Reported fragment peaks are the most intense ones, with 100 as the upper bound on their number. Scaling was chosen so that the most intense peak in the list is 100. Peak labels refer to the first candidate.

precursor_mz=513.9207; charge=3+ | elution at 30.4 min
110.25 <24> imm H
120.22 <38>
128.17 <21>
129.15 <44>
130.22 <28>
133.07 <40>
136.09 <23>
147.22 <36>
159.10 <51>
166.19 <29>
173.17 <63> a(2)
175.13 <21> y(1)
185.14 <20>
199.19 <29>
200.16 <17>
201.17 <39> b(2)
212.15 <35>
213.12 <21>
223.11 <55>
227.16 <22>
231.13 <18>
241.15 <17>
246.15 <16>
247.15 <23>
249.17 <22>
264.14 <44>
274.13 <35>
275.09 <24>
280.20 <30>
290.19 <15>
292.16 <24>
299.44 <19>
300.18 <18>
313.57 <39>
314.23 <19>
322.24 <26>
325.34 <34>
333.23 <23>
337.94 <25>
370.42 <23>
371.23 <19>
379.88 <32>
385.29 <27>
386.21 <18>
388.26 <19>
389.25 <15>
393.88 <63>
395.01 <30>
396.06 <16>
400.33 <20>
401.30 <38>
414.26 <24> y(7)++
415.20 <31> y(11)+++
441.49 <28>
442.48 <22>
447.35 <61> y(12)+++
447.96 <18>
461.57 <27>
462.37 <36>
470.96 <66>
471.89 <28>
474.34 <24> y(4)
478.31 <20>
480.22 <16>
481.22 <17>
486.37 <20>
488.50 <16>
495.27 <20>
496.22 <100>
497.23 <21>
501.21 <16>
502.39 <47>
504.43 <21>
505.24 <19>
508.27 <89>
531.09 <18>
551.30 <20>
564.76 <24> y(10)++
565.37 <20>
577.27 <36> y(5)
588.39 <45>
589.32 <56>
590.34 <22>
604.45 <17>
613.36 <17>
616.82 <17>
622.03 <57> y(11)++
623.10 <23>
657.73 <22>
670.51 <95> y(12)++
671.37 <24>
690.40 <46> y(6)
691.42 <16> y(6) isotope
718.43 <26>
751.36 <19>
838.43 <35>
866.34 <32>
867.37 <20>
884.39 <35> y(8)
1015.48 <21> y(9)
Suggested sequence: VTPNLMGHLCGNQR
Estimated probability: 0.99
Runners-up: none
Matched intensity: 21% | Backbone bonds with an ion: 10 of 13 | Neutral mass: 1538.740 Da | Order not fixed by the main ion series: V1-T2, G11-Q13

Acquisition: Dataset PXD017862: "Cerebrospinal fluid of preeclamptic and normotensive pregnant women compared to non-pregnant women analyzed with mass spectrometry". Biological source: Homo sapiens. CSF (1 mL) taken before anesthetic administration, centrifuged within one hour, stored at -80 °C; label-free LC-MS/MS on an Orbitrap Fusion Lumos. The sample: material: cerebrospinal fluid; clinical group: non-pregnant. Proteins were cut into peptides with trypsin. MS/MS on Orbitrap Fusion Lumos, fragmentation by HCD. Fragment tolerance: 0.5 m/z.